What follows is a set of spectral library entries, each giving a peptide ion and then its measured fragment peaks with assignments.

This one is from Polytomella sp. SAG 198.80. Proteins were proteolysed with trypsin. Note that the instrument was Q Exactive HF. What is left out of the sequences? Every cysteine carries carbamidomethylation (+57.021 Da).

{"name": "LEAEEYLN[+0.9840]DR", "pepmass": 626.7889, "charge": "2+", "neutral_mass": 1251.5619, "ions": [[120.081, 29], [129.102, 40], [130.086, 16], [136.076, 36, "immonium Y"], [147.113, 29], [175.119, 65, "y1"], [183.149, 30], [197.129, 16], [200.139, 15], [203.085, 24], [204.134, 29], [211.144, 28], [215.139, 116, "a2"], [243.134, 93, "b2"], [283.144, 33], [290.146, 111, "y2"], [294.181, 20], [311.138, 43], [315.204, 36], [317.218, 54], [330.127, 21, "EAE internal"], [339.165, 14], [405.173, 39, "y3"], [462.240, 19], [480.281, 17], [484.289, 14], [497.283, 21], [518.260, 59, "y4"], [531.297, 22], [587.314, 15], [591.281, 16], [596.350, 15], [604.299, 15], [609.319, 15], [619.309, 16], [647.355, 18], [681.321, 277, "y5"], [694.360, 36], [697.279, 57], [699.275, 22], [728.401, 81], [761.398, 36], [792.360, 84, "y6-H2O"], [808.414, 56], [810.362, 281, "y6"], [838.447, 61], [843.421, 57], [849.382, 22], [861.418, 58], [873.449, 57], [878.405, 40], [891.449, 66], [895.424, 187], [900.412, 88], [921.407, 63], [939.424, 317], [971.519, 97], [1005.464, 45], [1010.440, 999, "y8"], [1013.500, 82], [1025.498, 72], [1042.511, 254], [1121.481, 72, "y9-H2O"], [1139.486, 226, "y9"]]}
Est. probability: 99%

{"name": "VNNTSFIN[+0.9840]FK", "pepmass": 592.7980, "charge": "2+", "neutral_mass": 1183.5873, "ions": [[120.081, 182, "immonium F"], [129.102, 158, "y1-H2O"], [130.086, 49, "y1-NH3"], [136.075, 81], [147.112, 89, "y1"], [155.081, 96], [169.096, 72], [175.118, 105], [207.112, 45], [214.118, 73, "b2"], [228.133, 48], [229.094, 31], [235.107, 53], [240.133, 37], [254.149, 37], [267.148, 72], [278.152, 41], [288.202, 48], [294.180, 324, "y2"], [315.165, 32], [351.164, 30], [359.239, 139], [365.182, 65], [369.175, 117], [409.207, 285, "y3"], [412.219, 32], [428.204, 31], [432.186, 42], [436.222, 38], [440.211, 82], [444.233, 93], [458.229, 41], [463.215, 38], [477.228, 113], [497.270, 31], [509.235, 34], [512.175, 31], [522.288, 93, "y4"], [531.323, 30], [545.294, 48], [555.282, 110], [575.285, 51], [597.309, 46], [605.288, 95], [632.334, 404], [646.313, 60], [658.401, 61], [669.354, 104, "y5"], [690.372, 156], [718.368, 182], [745.420, 324], [754.413, 119], [756.387, 159, "y6"], [771.426, 247], [773.423, 129], [790.404, 259], [816.452, 525], [857.450, 147], [887.466, 432], [931.479, 861], [948.467, 120], [954.447, 130, "y8-NH3"], [1030.543, 203], [1087.571, 999]]}
Est. probability: 99%